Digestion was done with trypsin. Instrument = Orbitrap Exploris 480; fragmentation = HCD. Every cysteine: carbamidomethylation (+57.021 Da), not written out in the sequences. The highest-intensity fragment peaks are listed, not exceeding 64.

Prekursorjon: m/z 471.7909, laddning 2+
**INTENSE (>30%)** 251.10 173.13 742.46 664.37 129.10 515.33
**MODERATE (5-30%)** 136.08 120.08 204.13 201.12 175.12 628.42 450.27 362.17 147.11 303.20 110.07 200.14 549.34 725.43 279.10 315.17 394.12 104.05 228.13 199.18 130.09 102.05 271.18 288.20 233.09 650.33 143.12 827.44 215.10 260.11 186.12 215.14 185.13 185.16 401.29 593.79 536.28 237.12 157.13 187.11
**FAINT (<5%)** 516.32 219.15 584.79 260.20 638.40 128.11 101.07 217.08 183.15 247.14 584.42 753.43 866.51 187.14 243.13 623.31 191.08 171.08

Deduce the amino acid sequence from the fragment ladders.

The precursor has m/z 471.7909 and charge 2+, which gives a neutral mass of 941.567 Da.

The y ladder begins at 19.018 (water plus a proton) and is read from the C-terminus:
y1 175.12: +156.10 = R
y2 288.20: +113.08 = L/I
y3 401.29: +113.09 = L/I
y4 515.33: +114.04 = N
y5 628.42: +113.09 = L/I
y6 742.46: +114.04 = N
From the last y ion to the whole peptide (MH+): 200.11 = a gap that could be L/I + S, or T + V

In the b series, reading runs from the N-terminus and begins at a proton (1.007):
b2 201.12: +200.11 = a gap that could be L/I + S, or T + V
b3 315.17: +114.05 = N

From these steps alone: <200.11>NLNLLR. L stands for leucine or isoleucine, which have the same mass.

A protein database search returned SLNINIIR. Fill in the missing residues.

200.11: SL, 200.116 by calculation
Peptide mass: 941.566 Da (calculated).

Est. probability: 99%
Annotation: a2 173.13 | y1 175.12 | b2 201.12 | y2-17 271.18 | y2 288.20 | b3 315.17 | y3 401.29 | y4 515.33 | y5 628.42 | y6-17 725.43 | y6 742.46
Probably mixed in: DYDVFVGK/2 at m/z 471.73, with y1 147.11 | y2 204.13 | b2 279.10 | y3 303.20 | b3 394.12 | y4 450.27 | y5 549.34 | y6 664.37